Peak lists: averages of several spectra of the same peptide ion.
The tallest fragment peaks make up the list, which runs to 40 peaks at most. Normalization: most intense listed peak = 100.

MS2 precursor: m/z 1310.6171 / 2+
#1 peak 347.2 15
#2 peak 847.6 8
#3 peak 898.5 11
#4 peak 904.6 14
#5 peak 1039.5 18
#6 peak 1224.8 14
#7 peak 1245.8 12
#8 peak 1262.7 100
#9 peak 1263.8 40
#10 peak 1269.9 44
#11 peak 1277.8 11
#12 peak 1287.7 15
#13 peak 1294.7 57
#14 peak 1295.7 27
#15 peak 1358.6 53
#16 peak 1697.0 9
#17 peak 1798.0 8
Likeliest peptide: KPM[+15.9949]ESSFTDTFAPTC[+57.0215]GVQATTLSK (90%)
Theoretical neutral mass: 2619.2197 Da
Ions assigned: 347.2 [y3], 847.6 [y8], 904.6 [y9], 1039.5 [b9], 1245.8 [y12-NH3], 1262.7 [y12], 1263.8 [y12 isotope], 1287.7 [b11], 1358.6 [b12], 1697.0 [y16], 1798.0 [y17]

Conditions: Sample origin: Zea mays. How were the ions fragmented? By HCD. Expect fragment mass errors of up to 0.5 m/z.